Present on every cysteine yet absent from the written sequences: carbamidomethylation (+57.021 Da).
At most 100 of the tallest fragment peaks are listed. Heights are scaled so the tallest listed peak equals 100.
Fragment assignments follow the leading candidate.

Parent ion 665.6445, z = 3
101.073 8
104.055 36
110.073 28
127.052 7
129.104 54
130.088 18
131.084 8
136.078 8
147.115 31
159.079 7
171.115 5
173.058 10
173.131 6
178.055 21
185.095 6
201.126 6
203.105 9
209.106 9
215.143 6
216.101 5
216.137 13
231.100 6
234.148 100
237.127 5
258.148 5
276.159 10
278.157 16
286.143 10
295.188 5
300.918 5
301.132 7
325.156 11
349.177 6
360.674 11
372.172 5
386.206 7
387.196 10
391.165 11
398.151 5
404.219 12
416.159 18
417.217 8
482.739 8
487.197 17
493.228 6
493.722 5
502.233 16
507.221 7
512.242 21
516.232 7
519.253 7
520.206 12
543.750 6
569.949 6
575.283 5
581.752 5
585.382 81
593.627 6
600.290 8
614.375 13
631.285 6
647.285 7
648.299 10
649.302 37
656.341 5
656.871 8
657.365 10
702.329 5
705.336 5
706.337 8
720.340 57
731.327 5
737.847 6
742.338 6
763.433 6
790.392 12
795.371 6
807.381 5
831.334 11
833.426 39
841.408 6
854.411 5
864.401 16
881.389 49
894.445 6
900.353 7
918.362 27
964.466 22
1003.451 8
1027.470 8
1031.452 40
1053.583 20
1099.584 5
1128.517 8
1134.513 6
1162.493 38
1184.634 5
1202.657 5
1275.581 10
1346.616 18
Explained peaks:
immonium Q: 101.07
immonium M: 104.06
immonium H: 110.07
y1-H2O: 129.10
y1-NH3: 130.09
immonium Y: 136.08
y1: 147.12
b2: 173.06
internal SL-CO: 173.13
internal SL: 201.13
internal AH: 209.11
y2-H2O: 216.14
y2: 234.15
internal HY: 301.13
y5^2: 325.16
y3: 349.18
y6^2: 360.67
internal AHY: 372.17
internal HYD: 416.16
y7^2: 417.22
y8^2: 482.74
internal AHYD: 487.20
b10-H2O^2: 507.22
y4: 512.24
b10^2: 516.23
y15^3: 569.95
b11^2: 581.75
y5-H2O: 631.29
y5: 649.30
y6-H2O: 702.33
y6: 720.34
b14^2: 742.34
y14^2: 790.39
b8: 831.33
y7: 833.43
b16^2: 881.39
b9-H2O: 900.35
b9: 918.36
y8: 964.47
a10: 1003.45
b10: 1031.45
b11: 1162.49
b12: 1275.58
b13: 1346.62
Proposed sequence: GDDQGRSDSLMIAHYDSK, 99%
Formula: C81H127N25O32S
Monoisotopic mass: 1993.8800 Da
Explained intensity: 62%
Bonds covered: 13 of 17
Measured neutral mass: 1993.912 Da

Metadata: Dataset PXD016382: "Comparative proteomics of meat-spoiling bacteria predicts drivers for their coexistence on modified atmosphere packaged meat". Conditions of this sample: material: bacterial cells; medium: meat simulation medium; time: exponential growth phase. Proteins were subjected to digestion with trypsin. MS instrument: Q Exactive HF-X | fragmentation: HCD.